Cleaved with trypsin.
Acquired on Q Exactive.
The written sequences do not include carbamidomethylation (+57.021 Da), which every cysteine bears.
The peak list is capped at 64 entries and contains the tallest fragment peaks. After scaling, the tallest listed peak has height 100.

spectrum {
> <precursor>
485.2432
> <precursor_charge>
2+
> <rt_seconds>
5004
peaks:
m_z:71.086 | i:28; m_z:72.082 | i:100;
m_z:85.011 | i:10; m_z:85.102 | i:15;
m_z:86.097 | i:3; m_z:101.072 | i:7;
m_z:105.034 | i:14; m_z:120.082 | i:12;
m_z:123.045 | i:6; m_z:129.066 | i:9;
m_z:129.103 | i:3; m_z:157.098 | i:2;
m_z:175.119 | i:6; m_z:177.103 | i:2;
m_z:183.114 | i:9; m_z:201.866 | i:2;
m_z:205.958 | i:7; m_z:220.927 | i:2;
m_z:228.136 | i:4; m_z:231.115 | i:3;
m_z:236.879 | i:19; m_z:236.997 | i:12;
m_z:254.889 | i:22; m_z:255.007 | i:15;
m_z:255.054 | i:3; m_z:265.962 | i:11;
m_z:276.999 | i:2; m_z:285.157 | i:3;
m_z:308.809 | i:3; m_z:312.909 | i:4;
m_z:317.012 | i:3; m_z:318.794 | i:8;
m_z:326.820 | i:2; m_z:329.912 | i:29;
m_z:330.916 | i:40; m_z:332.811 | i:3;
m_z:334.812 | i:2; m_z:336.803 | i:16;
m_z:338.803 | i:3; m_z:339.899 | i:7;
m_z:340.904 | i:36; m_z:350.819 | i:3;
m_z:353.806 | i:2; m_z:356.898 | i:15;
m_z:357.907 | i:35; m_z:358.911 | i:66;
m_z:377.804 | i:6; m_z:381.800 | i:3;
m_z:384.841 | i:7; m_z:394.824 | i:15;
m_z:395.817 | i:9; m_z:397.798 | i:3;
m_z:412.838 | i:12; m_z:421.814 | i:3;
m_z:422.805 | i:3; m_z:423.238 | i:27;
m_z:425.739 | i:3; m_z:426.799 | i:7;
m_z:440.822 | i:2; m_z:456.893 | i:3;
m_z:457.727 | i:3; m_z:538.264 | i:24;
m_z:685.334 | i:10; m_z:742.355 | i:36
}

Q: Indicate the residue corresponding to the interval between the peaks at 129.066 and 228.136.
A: Observed difference: 99.070. Matching residue: valine (V). Residue mass: 99.068.

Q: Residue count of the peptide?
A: The peptide is 9 residues long.

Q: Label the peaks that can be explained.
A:
| m/z | ion |
|---|---|
| 72.082 | imm. V |
| 101.072 | a2 |
| 120.082 | imm. F |
| 129.066 | b2 |
| 175.119 | y1 |
| 228.136 | b3 |
| 285.157 | b4 |
| 423.238 | y3 |
| 538.264 | y4 |
| 685.334 | y5 |
| 742.355 | y6 |

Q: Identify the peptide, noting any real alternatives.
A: {"GAVGFN(+0.98)TFR": "99%"}